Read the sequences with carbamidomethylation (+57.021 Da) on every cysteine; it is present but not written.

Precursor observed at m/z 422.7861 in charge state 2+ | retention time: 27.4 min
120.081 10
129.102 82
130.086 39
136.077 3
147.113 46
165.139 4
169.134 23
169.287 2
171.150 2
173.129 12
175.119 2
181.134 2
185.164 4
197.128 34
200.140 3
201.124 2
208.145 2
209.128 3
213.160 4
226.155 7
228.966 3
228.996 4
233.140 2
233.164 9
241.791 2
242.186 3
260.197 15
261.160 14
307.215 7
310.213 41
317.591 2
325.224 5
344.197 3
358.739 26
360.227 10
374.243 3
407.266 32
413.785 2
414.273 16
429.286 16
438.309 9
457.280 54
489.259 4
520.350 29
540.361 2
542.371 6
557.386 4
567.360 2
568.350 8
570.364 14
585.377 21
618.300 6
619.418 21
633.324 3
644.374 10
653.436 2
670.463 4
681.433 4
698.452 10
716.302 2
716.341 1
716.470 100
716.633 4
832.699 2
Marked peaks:
- y1, 147.113
- y2, 260.197
- y3, 407.266
- y4, 520.350
- y5, 619.418
- y5++, 310.213
- y6, 716.470
- y6++, 358.739
- b2, 226.155
- b3, 325.224
- b4, 438.309
- b5, 585.377
- y1-H2O, 129.102
- y1-NH3, 130.086
- y2-H2O, 242.186
- b2-H2O, 208.145
- b2-NH3, 209.128
- b3-H2O, 307.215
- b5-NH3, 568.350
- b6-NH3, 681.433
- precursor-H2O++, 413.785
- precursor-NH3++, 414.273
- internal PV-CO, 169.134
- internal VI-CO, 185.164
- internal PV, 197.128
- internal VI, 213.160
- internal IF-CO, 233.164
- internal IF, 261.160
- internal VIF, 360.227
- internal IFI, 374.243
- internal PVIF, 457.280
- internal PVIFI, 570.364
- imm(F), 120.081
Candidate: KPVIFIK (confidence 99%)
PTMs: none | Theoretical neutral mass: 843.5582 Da | Mass error: -0.7 ppm | Share of listed intensity explained: 85% | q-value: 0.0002 | Precursor neutral mass: 843.558 Da | Order not shown by the fragments: none

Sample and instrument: Experimental condition: organism: Metallosphaera javensis; material: whole cells; treatment: none (host monoculture). Proteolysis: trypsin. The spectra come from Orbitrap Exploris 480, and fragmentation was by HCD.